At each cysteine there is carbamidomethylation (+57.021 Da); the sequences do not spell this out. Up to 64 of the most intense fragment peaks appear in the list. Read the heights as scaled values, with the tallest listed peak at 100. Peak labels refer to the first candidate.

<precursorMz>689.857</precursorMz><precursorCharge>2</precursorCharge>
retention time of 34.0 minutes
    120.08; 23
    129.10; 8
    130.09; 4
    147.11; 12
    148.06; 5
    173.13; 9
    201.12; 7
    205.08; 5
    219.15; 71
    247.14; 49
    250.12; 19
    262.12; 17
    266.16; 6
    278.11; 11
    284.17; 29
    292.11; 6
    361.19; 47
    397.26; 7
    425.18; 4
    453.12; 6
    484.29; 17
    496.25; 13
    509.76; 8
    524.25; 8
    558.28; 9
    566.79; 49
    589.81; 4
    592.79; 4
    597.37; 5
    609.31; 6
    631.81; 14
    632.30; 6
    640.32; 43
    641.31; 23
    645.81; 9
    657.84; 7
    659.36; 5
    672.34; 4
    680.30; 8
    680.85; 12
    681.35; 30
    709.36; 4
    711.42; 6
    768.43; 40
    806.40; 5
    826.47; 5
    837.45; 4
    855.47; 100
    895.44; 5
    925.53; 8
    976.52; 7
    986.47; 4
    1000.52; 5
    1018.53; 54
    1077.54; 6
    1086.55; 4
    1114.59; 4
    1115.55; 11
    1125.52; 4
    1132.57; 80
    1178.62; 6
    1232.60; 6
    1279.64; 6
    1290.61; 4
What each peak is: [(147.11, "y(1)"), (284.17, "y(2)"), (397.26, "y(3)"), (484.29, "y(4)"), (597.37, "y(5)"), (711.42, "y(6)"), (768.43, "y(7)"), (855.47, "y(8)"), (1018.53, "y(9)"), (509.76, "y(9)++"), (1132.57, "y(10)"), (566.79, "y(10)++"), (1279.64, "y(11)"), (640.32, "y(11)++"), (247.14, "b(2)"), (361.19, "b(3)"), (524.25, "b(4)"), (895.44, "b(8)"), (1232.60, "b(11)"), (129.10, "y(1)-H2O"), (130.09, "y(1)-NH3"), (266.16, "y(2)-H2O"), (837.45, "y(8)-H2O"), (1000.52, "y(9)-H2O"), (1115.55, "y(10)-NH3"), (558.28, "y(10)-NH3++"), (631.81, "y(11)-NH3++"), (1077.54, "b(10)-H2O"), (219.15, "a(2)"), (496.25, "a(4)"), (680.85, "p-H2O++"), (681.35, "p-NH3++"), (173.13, "int LS-CO"), (201.12, "int LS"), (250.12, "int NY-CO"), (262.12, "int FN"), (278.11, "int NY"), (425.18, "int FNY"), (120.08, "imm. F")]
First choice: VFNYSGNLSIHK (99%)
Elemental formula: C63H95N17O18
Theoretical neutral mass: 1377.7041 Da
Matched intensity: 85%
Bond coverage: 11 of 11
Measured neutral mass: 1377.699 Da

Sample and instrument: Conditions of this sample: run type: standard. For these spectra the fragmentation method was HCD. Sample: chemically synthesised peptides.